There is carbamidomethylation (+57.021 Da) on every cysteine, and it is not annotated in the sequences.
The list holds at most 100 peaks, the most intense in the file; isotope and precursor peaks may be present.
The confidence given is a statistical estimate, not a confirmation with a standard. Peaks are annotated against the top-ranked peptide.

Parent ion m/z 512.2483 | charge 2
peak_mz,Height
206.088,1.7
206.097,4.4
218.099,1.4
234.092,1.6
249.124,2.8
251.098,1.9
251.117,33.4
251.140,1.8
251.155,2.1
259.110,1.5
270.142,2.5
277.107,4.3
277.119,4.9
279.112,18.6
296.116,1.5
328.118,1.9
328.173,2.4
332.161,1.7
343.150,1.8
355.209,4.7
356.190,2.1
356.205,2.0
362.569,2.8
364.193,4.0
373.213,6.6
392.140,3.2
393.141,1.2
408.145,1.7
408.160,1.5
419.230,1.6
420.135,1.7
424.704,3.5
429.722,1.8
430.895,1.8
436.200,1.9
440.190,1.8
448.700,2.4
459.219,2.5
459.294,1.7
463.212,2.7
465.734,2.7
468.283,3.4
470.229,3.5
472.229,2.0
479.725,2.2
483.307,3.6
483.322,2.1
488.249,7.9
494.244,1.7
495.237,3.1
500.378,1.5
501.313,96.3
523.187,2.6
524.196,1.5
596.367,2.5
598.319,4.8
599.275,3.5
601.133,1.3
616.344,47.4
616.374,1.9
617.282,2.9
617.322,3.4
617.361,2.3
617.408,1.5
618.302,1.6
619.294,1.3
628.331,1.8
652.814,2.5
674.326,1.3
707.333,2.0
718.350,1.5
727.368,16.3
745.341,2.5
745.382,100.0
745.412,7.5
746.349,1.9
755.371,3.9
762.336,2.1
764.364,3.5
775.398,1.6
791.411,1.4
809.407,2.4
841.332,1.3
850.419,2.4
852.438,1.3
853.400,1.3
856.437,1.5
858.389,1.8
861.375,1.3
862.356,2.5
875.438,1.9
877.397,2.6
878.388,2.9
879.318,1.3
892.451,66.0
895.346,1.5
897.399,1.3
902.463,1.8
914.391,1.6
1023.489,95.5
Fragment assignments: 249.12 int(FE-CO), 251.12 a2, 259.11 int(FE-H2O), 277.12 int(FE), 279.11 b2, 355.21 int(PTR), 364.19 y6-H2O²⁺, 408.16 b3, 483.31 y4-H2O, 501.31 y4, 523.19 b4, 616.34 y5, 727.37 y6-H2O, 745.38 y6, 875.44 y7-NH3, 877.40 b7, 892.45 y7, 1023.49 p
Peptide matches:
- MFEDPTRK (prob. 98%)
Modified residues: none | Cleavages seen: 5 of 7 | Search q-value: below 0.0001 | Observed mass: 1022.482 Da | Peptide ends: one end was not made by the enzyme

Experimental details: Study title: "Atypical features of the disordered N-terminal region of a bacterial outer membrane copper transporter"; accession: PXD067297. The biological source of the sample is Caulobacter vibrioides NA1000. The sample: strain: NA1000; medium: PYE. Cleaved with trypsin. Analysis was carried out on timsTOF Pro.